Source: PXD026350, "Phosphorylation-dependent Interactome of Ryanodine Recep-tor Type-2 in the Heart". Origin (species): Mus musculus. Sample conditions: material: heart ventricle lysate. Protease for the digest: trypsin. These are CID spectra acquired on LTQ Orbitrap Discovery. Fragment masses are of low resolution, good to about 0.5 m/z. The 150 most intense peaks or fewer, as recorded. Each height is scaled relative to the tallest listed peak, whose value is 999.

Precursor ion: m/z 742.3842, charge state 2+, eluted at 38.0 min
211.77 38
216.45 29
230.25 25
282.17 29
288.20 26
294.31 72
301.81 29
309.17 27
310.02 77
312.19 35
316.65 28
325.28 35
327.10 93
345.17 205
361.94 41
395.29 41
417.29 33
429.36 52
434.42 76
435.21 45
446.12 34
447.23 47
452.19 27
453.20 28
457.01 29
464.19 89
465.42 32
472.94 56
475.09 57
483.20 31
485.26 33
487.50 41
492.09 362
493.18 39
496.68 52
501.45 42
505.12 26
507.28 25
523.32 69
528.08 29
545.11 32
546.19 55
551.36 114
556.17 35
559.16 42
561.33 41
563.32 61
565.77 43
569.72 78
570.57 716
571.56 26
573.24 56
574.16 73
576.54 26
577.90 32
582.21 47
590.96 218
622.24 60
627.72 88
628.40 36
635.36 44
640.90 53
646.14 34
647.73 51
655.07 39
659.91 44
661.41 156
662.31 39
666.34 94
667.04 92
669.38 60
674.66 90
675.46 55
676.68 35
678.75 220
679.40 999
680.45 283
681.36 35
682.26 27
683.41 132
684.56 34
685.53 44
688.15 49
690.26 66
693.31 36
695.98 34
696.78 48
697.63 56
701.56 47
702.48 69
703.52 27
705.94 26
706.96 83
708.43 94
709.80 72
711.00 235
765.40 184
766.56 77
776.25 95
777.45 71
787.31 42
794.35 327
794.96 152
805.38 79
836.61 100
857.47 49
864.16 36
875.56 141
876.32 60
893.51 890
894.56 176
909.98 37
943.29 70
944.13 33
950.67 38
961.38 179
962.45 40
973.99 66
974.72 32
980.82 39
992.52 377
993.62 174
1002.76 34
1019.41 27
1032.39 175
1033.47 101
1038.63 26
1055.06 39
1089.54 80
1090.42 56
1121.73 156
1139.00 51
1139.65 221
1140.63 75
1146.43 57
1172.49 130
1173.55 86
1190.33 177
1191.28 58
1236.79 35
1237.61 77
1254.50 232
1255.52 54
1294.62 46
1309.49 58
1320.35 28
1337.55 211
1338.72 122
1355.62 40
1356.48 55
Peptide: [Carbamidomethyl]-ATDFVVDRAGTFK
Probability: 90%
Mods: carbamidomethylation on the N-terminus; Molecular formula: C66H102N18O21; Monoisotopic mass: 1482.7467 Da; Precursor mass error: +4.8 ppm; Share of listed intensity explained: 54%; Bonds covered: 12 of 12; From protein: Isocitrate dehydrogenase [NADP], mitochondrial (Idh2, P54071); Protein positions: 181-193; Neutral mass: 1482.754 Da; Residues the ladder does not order: none
Ion assignments: [(327.10, "b3-H2O"), (345.17, "b3"), (395.29, "y3"), (452.19, "y4"), (464.19, "a4"), (492.09, "b4"), (493.18, "b4 iso1"), (523.32, "y5"), (570.57, "y10²⁺"), (573.24, "b5-H2O"), (590.96, "b5"), (627.72, "y11²⁺"), (679.40, "y6"), (680.45, "y6 iso1"), (690.26, "b6"), (776.25, "y7-H2O"), (787.31, "b7-H2O"), (794.35, "y7"), (805.38, "b7"), (893.51, "y8"), (894.56, "y8 iso1"), (961.38, "b8"), (962.45, "b8 iso1"), (992.52, "y9"), (993.62, "y9 iso1"), (1032.39, "b9"), (1033.47, "b9 iso1"), (1089.54, "b10"), (1090.42, "b10 iso1"), (1139.65, "y10"), (1140.63, "y10 iso1"), (1172.49, "b11-H2O"), (1190.33, "b11"), (1191.28, "b11 iso1"), (1254.50, "y11"), (1255.52, "y11 iso1"), (1337.55, "b12"), (1338.72, "b12 iso1"), (1355.62, "y12")]